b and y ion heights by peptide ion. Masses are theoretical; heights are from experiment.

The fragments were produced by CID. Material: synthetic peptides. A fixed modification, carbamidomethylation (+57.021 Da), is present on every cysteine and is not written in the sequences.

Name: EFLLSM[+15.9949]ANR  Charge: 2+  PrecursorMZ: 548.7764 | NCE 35
175.119	21	y1
254.121	2	y4++
277.118	83	b2
289.162	68	y2
297.637	5	y5++
354.179	74	y6++
360.199	164	y3
390.202	126	b3
410.721	157	y7++
484.255	19	y8++
503.286	97	b4
507.234	230	y4
590.318	20	b5
594.266	999	y5
707.350	361	y6
737.354	20	b6
808.391	23	b7
820.435	150	y7
922.434	16	b8
967.503	1	y8

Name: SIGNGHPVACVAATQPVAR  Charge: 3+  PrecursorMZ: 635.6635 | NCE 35
201.123	31	b2
221.642	12	y4++
246.156	38	y2
258.145	36	b3
332.164	8	b7++
336.195	52	y6++
345.224	20	y3
371.714	36	y7++
372.188	39	b4
381.698	18	b8++
407.233	53	y8++
417.217	24	b9++
429.209	34	b5
442.277	999	y4
456.767	78	y9++
497.232	118	b10++
546.766	328	b11++
566.268	69	b6
570.336	400	y5
572.301	115	y11++
582.285	652	b12++
617.803	981	b13++
663.321	33	b7
668.327	319	b14++
670.361	50	y13++
671.383	494	y6
732.357	919	b15++
742.421	409	y7
762.389	35	b8
767.401	34	y15++
780.883	57	b16++
813.458	359	y8
824.423	27	y16++
830.417	142	b17++
833.426	88	b9
852.934	492	y17++
865.936	85	b18++
909.476	175	y18++
912.526	47	y9
993.457	84	b10
1092.526	90	b11
1163.563	71	b12
1234.600	45	b13
1335.647	8	b14

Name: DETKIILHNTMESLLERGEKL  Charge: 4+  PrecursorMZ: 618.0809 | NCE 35
195.123	10	y3++
201.459	87	y5+++
244.473	24	y6+++
245.077	160	b2
260.197	68	y2
282.168	17	y7+++
294.155	12	b5++
301.685	41	y5++
317.515	18	b8+++
319.862	9	y8+++
346.124	52	b3
348.873	8	y9+++
366.206	38	y6++
389.212	28	b10+++
389.239	28	y3
407.239	20	b7++
422.748	41	y7++
435.567	13	y11+++
446.261	47	y4
469.250	73	y12+++
474.219	57	b4
475.769	278	b8++
475.906	278	b12+++
479.290	70	y8++
507.264	47	y13+++
522.806	17	y9++
532.790	379	b9++
552.951	973	y14+++
580.306	765	b15+++
583.314	194	b10++
587.304	230	b5
587.327	230	y10++
602.362	197	y5
623.320	36	b16+++
628.340	152	y16+++
652.848	300	y11++
666.035	412	y17+++
675.354	93	b17+++
694.361	141	b18+++
700.388	235	b6
703.371	637	y12++
708.733	319	y18+++
713.356	355	b12++
731.405	430	y6
737.376	451	b19+++
742.416	615	y19+++
756.872	190	b13++
760.393	999	y13++
780.074	526	b20+++
785.430	114	y20+++
813.414	516	b14++
813.472	516	b7
828.922	220	y14++
844.489	157	y7
869.956	175	b15++
885.464	182	y15++
934.477	78	b16++
942.006	92	y16++
950.531	55	b8
957.573	53	y8
998.548	124	y17++
1012.528	14	b17++
1044.605	55	y9
1062.596	5	y18++
1064.573	13	b9
1105.560	126	b19++
1165.621	6	b10
1173.647	27	y10
1177.641	1	y20++

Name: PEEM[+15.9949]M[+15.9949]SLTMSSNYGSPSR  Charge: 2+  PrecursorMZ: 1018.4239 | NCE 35
356.145	45	b3
359.204	150	y3
446.236	70	y4
503.181	277	b4
503.257	277	y5
543.238	1	y10++
650.216	51	b5
650.304	51	y12++
666.321	132	y6
737.248	21	b6
767.337	10	y14++
780.363	154	y7
840.855	26	y15++
850.332	97	b7
867.396	319	y8
905.376	58	y16++
951.380	87	b8
954.428	999	y9
969.898	25	y17++
1082.420	66	b9
1085.468	439	y10
1169.452	59	b10
1186.516	731	y11
1256.484	9	b11
1299.600	154	y12
1370.527	76	b12
1386.632	206	y13
1533.591	177	b13
1533.667	177	y14
1590.612	25	b14
1677.644	55	b15
1680.703	34	y15
1774.697	2	b16
1809.745	12	y16
1861.729	20	b17
1938.788	11	y17

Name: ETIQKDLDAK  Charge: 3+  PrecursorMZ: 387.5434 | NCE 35
147.113	21	y1
167.092	6	y3++
218.150	138	y2
223.634	27	y4++
231.098	3	b2
281.148	32	y5++
300.671	13	b5++
333.177	352	y3
344.182	49	b3
345.195	999	y6++
358.185	27	b6++
409.224	397	y7++
414.727	3	b7++
446.261	275	y4
465.766	77	y8++
472.240	135	b4
507.759	4	b9++
516.290	38	y9++
561.288	119	y5
600.335	24	b5
715.362	1	b6

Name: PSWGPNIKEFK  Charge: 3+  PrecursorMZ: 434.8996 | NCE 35
147.113	39	y1
185.092	190	b2
212.116	22	y3++
276.163	80	y4++
294.181	587	y2
332.705	30	y5++
371.171	42	b3
389.727	19	y6++
423.224	114	y3
438.253	28	y7++
440.737	7	b8++
466.764	312	y8++
505.259	382	b9++
525.246	20	b5
551.319	303	y4
559.803	999	y9++
578.793	44	b10++
603.319	639	y10++
639.289	96	b6
664.403	31	y5
752.373	82	b7
778.446	14	y6
875.499	36	y7
880.468	20	b8
932.520	43	y8

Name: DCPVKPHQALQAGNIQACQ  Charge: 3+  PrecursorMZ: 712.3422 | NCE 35
276.065	21	b2
307.107	102	y2
349.171	6	b6++
373.118	4	b3
378.144	102	y3
417.700	9	b7++
472.186	19	b4
506.203	94	y4
517.248	13	b9++
573.790	61	b10++
600.281	3	b5
619.287	55	y5
637.819	184	b11++
673.338	166	b12++
701.848	68	b13++
733.330	14	y6
758.870	179	b14++
768.373	26	y14++
790.351	45	y7
815.412	575	b15++
832.420	16	y15++
861.388	66	y8
879.441	816	b16++
881.954	6	y16++
914.960	999	b17++
930.481	218	y17++
989.447	36	y9
1010.496	13	y18++
1033.488	7	b9
1102.531	5	y10
1146.572	8	b10
1274.631	5	b11

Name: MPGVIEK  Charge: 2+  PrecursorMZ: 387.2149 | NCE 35
147.113	18	y1
229.101	36	b2
273.168	1	y5++
276.155	8	y2
286.122	5	b3
321.695	450	y6++
389.239	1	y3
488.308	6	y4
498.274	9	b5
545.329	208	y5
627.317	32	b6
642.382	999	y6

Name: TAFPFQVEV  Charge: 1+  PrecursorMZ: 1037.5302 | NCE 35
320.160	1	b3
346.197	1	y3
417.213	5	b4
474.256	27	y4
564.282	21	b5
621.324	3	y5
692.340	199	b6
718.377	999	y6
791.409	813	b7
865.445	563	y7
920.451	373	b8
936.483	5	y8

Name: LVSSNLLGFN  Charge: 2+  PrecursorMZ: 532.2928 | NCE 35
213.160	29	b2
280.129	66	y2
300.192	30	b3
337.151	497	y3
387.224	18	b4
450.235	999	y4
501.267	123	b5
563.319	108	y5
614.351	885	b6
677.362	135	y6
727.435	811	b7
764.394	45	y7
784.456	91	b8
851.426	51	y8
931.525	625	b9
950.494	303	y9

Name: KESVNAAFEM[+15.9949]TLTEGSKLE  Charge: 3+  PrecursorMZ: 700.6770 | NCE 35
258.145	13	b2
261.145	85	y2
267.150	4	y5++
279.648	5	b5++
315.166	9	b6++
345.177	2	b3
382.195	9	y7++
389.239	40	y3
424.219	52	b8++
444.245	15	b4
476.271	20	y4
488.740	8	b9++
489.261	7	y9++
533.293	80	y5
558.288	45	b5
562.258	79	b10++
562.779	79	y10++
612.782	85	b11++
627.300	306	y11++
629.325	41	b6
662.336	114	y6
669.324	150	b12++
719.848	35	b13++
736.353	16	y13++
763.383	149	y7
771.871	42	y14++
784.369	122	b14++
812.880	74	b15++
828.893	20	y15++
847.431	108	b8
856.396	154	b16++
876.467	16	y8
878.427	17	y16++
920.443	710	b17++
921.943	55	y17++
976.473	112	b9
976.985	999	b18++
977.515	999	y9
986.464	83	y18++
1123.509	34	b10
1124.550	26	y10
1224.557	5	b11
1253.593	33	y11
1337.641	3	b12
1567.731	3	b14

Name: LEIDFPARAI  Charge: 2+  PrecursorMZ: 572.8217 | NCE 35
203.139	49	y2
243.134	443	b2
264.169	5	y5++
337.703	31	y6++
356.218	112	b3
359.240	43	y3
395.216	8	y7++
430.277	47	y4
451.758	186	y8++
471.245	264	b4
507.274	534	b9++
516.280	178	y9++
527.330	999	y5
618.313	327	b5
674.398	318	y6
715.366	18	b6
786.403	39	b7
789.425	395	y7
902.509	649	y8
942.504	85	b8
1013.541	109	b9
1031.552	19	y9

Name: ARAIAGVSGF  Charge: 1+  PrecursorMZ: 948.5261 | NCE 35
299.183	271	b3
310.140	180	y3
409.208	67	y4
412.267	340	b4
466.230	440	y5
483.304	422	b5
537.267	268	y6
540.325	316	b6
639.394	445	b7
650.351	101	y7
721.388	109	y8
726.426	412	b8
783.447	999	b9
877.489	224	y9